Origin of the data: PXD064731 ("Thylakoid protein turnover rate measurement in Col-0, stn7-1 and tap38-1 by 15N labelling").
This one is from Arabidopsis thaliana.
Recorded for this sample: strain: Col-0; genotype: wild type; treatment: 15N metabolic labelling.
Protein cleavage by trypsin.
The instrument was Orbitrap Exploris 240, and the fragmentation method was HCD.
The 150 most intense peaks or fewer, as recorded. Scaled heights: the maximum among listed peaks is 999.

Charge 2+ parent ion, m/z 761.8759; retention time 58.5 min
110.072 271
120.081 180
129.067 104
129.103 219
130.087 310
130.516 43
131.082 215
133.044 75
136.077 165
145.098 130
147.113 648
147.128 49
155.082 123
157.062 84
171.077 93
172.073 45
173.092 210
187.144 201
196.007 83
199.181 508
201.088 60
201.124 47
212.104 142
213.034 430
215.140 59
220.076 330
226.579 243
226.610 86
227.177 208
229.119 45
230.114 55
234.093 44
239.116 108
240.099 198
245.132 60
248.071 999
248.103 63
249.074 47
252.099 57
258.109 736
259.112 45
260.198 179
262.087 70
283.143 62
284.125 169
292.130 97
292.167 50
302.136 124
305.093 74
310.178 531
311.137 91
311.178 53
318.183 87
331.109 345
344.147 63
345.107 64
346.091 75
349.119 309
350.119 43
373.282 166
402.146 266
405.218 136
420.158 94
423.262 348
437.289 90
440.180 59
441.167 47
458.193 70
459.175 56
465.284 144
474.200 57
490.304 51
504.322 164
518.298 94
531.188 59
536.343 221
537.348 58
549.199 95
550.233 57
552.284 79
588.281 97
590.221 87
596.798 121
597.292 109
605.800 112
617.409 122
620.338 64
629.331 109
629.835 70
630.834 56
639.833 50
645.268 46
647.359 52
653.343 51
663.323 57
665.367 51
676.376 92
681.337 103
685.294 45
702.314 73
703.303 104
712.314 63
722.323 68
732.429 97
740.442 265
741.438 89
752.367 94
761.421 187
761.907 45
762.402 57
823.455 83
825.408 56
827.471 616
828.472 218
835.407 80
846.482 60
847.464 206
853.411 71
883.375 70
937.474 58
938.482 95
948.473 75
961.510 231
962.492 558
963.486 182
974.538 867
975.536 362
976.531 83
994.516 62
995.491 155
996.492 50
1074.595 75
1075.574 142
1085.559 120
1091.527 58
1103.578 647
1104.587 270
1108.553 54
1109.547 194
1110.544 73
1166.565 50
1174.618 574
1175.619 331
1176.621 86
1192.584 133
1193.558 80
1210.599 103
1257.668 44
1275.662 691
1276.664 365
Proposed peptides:
* SC(+57.02)TAEFSGFLLYK [0.90]
Elemental formula: C70H103N15O21S
Mass error: +13.0 ppm
Backbone bonds with an ion: 10 of 12
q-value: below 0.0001
From protein: Magnesium-protoporphyrin IX monomethyl ester [oxidative] cyclase, chloroplastic (CRD1, Q9M591)
Taxon: Arabidopsis thaliana
Observed mass: 1521.737 Da
Residues the ladder does not order: S1-C2, G8-F9
Ion assignments:
147.11,y1
310.18,y2
423.26,y3
536.34,y4
740.44,y6
827.47,y7
974.54,y8
1103.58,y9
1174.62,y10
1275.66,y11
248.07,b2
349.12,b3
420.16,b4
549.20,b5
129.10,y1-18
130.09,y1-17
292.17,y2-18
629.33,y11-18(2+)
331.11,b3-18
402.15,b4-18
531.19,b5-18
220.08,a2
145.10,int. TA-28
155.08,int. TA-18
173.09,int. TA
201.09,int. AE
234.09,int. C(+57.02)T-28
262.09,int. C(+57.02)T
284.13,int. TAE-18
292.13,int. FSG
302.14,int. TAE
318.18,int. GFL
405.22,int. SGFL
120.08,immonium F
133.04,immonium C(cam)
136.08,immonium Y
249.07,b2 isotope
311.18,y2 isotope
537.35,y4 isotope
629.84,y11-18(2+) isotope
828.47,y7 isotope
975.54,y8 isotope
976.53,y8 2nd isotope
1104.59,y9 isotope
1175.62,y10 isotope
1176.62,y10 2nd isotope
1276.66,y11 isotope
Another precursor seems to contribute: IITHPNFNGNTLDNDIMLIK (3+, m/z 761.73): b2 227.18, y2 260.20, y3 373.28, b4 465.28, y4 504.32, y5 617.41, b6 676.38, b7 823.46, y7 846.48, y8 961.51, b9 994.52, y9 1074.60, b10 1108.55